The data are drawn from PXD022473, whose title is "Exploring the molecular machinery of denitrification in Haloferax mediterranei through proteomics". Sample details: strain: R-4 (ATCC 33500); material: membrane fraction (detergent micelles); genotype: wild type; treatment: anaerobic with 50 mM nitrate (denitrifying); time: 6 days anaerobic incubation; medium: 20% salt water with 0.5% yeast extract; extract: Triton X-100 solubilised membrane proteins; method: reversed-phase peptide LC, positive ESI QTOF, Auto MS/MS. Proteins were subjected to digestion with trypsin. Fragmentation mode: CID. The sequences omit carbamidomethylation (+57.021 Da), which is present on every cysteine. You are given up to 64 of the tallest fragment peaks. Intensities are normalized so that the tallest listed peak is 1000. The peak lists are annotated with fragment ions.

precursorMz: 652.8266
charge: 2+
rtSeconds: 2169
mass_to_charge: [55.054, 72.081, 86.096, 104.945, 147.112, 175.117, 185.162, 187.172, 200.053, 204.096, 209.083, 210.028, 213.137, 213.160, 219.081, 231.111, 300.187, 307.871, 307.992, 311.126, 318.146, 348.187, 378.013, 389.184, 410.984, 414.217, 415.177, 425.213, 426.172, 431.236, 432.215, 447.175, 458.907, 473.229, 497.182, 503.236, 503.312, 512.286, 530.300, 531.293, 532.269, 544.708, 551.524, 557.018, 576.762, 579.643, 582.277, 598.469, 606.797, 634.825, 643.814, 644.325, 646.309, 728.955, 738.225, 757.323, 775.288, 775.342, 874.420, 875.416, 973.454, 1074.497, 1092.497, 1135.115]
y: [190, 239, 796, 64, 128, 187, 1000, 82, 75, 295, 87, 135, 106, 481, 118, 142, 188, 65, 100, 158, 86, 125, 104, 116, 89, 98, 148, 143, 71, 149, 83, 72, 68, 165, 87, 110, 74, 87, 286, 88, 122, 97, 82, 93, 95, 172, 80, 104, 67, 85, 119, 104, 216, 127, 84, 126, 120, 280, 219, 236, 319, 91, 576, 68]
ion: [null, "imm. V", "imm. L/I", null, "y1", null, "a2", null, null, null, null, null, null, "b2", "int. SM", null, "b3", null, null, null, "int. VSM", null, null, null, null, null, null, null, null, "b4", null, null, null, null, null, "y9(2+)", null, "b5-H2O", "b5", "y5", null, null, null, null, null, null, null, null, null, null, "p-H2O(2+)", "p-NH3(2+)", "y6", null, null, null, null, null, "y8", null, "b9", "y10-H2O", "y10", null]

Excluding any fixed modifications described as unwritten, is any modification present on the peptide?
No, nothing to report.

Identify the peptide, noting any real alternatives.
IVSMVEDAQANK (confidence 0.99)

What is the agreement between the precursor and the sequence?
The m/z should be 652.8294 in theory, so the error is -4.3 ppm.

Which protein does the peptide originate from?
P-type Cu(+) transporter (zntA1, I3RAY9), residues 441 to 452.

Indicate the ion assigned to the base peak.
The peak at m/z 185.162 is assigned to a2, which represents the first 2 residues (IV), charge 1+, minus CO.

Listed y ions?
y1, y5, y6, y8, y9 and y10.